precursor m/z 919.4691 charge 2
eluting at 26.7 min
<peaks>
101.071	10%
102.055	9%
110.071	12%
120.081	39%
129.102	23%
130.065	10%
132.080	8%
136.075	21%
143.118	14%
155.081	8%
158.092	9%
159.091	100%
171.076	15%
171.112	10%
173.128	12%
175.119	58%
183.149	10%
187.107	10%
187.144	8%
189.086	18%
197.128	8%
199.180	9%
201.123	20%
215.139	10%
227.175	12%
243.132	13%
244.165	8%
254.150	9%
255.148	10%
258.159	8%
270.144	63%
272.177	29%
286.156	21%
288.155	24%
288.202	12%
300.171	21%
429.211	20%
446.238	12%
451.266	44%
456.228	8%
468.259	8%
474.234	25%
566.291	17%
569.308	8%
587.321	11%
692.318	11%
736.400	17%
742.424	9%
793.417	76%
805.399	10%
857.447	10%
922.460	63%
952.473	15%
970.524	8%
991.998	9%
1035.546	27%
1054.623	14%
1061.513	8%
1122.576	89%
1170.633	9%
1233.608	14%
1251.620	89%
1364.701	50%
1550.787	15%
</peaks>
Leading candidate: TSVWLESLEGGIDYLR (high)
Modifications: none
Chemical formula: C83H128N20O27
Calculated mass: 1836.9258 Da
Matched intensity: 79%
Bonds covered: 13 of 15
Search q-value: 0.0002
Observed mass: 1836.924 Da
Peak identities: y1 175.119, y2 288.202, y3 451.266, y4 566.291, y6 736.400, y7 793.417, y8 922.460, y9 1035.546, y10 1122.576, y11 1251.620, y12 1364.701, y13 1550.787, b2 189.086, b3 288.155, b4 474.234, b5 587.321, y1-NH3 158.092, y11-H2O 1233.608, b2-H2O 171.076, b3-H2O 270.144, b4-H2O 456.228, b5-H2O 569.308, a4 446.238, GI-CO internal 143.118, GI internal 171.112, SL-CO internal 173.128, SV internal 187.107, SL internal 201.123, LE-CO internal 215.139, LE internal 243.132, VW-CO internal 258.159, WL-CO internal 272.177, VW internal 286.156, WL internal 300.171, WLE internal 429.211, E immonium 102.055, Y immonium 136.075, W immonium 159.091

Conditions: Digested with trypsin. The fragmentation method was HCD, and the measurements were made on Q Exactive HF.